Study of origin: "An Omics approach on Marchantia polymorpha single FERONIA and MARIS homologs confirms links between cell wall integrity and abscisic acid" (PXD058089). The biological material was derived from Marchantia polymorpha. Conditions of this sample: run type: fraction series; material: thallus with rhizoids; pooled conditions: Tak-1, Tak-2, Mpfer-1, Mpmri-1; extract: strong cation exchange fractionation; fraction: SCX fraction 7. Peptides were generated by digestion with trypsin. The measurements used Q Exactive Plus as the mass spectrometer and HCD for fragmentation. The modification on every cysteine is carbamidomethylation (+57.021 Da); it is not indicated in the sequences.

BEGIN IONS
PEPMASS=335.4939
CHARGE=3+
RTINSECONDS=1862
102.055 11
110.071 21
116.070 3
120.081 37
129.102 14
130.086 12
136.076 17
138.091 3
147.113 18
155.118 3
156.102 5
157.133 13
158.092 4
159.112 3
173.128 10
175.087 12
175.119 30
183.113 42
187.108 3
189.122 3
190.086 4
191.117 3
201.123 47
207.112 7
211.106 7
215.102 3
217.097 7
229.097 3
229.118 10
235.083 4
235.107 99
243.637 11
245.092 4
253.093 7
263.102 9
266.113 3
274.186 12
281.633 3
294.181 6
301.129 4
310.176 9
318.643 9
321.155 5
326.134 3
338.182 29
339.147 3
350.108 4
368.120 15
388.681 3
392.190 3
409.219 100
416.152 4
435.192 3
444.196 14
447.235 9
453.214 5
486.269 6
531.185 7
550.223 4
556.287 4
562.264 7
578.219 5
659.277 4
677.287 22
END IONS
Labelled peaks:
  147.113 y1 +K
  294.181 y2 +F
  447.235 y3 +H[Oxidation]
  562.264 y4 +D
  281.633 y4 2+
  677.287 y5 +D
  339.147 y5 2+
  388.681 y6 2+ +V
  229.118 b2 +VE
  129.102 y1-H2O
  130.086 y1-NH3
  659.277 y5-H2O
  444.196 y7-H2O 2+
  211.106 b2-H2O
  310.176 b3-H2O
  201.123 a2
  531.185 internal DDH[Oxidation]F
  102.055 E immonium
  110.071 H immonium
  120.081 F immonium
Proposed sequence: VEVDDH[Oxidation]FK
Match confidence: good
Mods: oxidation on H6
Formula: C44H65N11O16
Error: -1.2 ppm
Matched intensity: 33%
Backbone bonds with an ion: 6 of 7
Protein's organism: Marchantia polymorpha